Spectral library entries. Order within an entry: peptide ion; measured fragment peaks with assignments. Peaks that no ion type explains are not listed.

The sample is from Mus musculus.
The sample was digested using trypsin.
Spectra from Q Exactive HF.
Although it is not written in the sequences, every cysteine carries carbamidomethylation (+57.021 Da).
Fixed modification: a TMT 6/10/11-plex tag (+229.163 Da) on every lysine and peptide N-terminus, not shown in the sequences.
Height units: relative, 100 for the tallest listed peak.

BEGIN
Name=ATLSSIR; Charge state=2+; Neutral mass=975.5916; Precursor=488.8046
Peak m/z,RA [%],assignment
175.119,100,y1
230.171,75,cleaved tag
602.373,51,b4
402.256,39,b2
671.394,33,b5-18
689.404,33,b5
515.341,33,b3
584.362,31,b4-18
158.093,24,y1-17
301.208,20,b1
661.410,18,a5
273.213,18,a1
112.087,15,imm R-17
173.129,14,internal LS-28
271.177,14,y2-17
676.400,13,y6
288.204,9,y2
187.145,9,internal TL-28
215.140,9,internal TL
445.242,8,y4-17
462.267,8,y4
375.236,8,y3
201.124,7,internal LS
574.379,7,a4
575.353,6,y5
358.208,5,y3-17
284.161,3,internal TLS-18
374.261,3,a2
479.798,3,parent-18(2+)
302.172,3,internal TLS
END
Certainty: secure